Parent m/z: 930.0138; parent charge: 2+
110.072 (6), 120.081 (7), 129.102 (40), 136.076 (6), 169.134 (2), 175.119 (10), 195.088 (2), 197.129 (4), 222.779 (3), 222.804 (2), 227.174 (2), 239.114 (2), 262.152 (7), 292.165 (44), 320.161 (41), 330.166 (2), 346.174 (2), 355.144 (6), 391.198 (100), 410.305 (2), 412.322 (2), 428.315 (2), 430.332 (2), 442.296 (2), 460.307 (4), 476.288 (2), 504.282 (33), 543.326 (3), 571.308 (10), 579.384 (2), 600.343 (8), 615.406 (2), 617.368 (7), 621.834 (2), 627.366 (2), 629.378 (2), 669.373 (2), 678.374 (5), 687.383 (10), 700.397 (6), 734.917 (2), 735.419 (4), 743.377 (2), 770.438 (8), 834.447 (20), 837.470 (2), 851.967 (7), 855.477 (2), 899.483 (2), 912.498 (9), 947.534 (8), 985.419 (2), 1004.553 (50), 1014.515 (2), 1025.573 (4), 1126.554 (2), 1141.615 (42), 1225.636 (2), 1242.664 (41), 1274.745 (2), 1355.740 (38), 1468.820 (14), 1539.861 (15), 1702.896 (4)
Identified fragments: y8 at 834.45 | y9 at 947.53 | y10 at 1004.55 | y11 at 1141.62 | y11++ at 571.31 | y12 at 1242.66 | y12++ at 621.83 | y13 at 1355.74 | y13++ at 678.37 | y14 at 1468.82 | y14++ at 734.92 | b3 at 391.20 | b4 at 504.28 | b5 at 617.37 | b7 at 855.48 | b8 at 912.50 | b9 at 1025.57 | b13++ at 669.37 | y12-NH3 at 1225.64 | b6-H2O at 700.40 | b7-H2O at 837.47 | a4 at 476.29 | int(HG) at 195.09 | int(TH) at 239.11 | H immonium at 110.07 | F immonium at 120.08
Putative peptide: (carb)-TFVLITHGLVGVGFVEQ
How sure: 90%
Mods: carbamylation on the N-terminus
Formula: C87H135N21O24
Precursor error: +7.6 ppm
Explained intensity: 61%
Bond coverage: 8 of 16
Order not fixed by the main ion series: T1-V3, V10-G13, F14-Q17

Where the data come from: Organism: Homo sapiens. Experimental condition: material: liver tissue; method: LC-MS/MS, Q Exactive HF. Precursor fragmentation: HCD.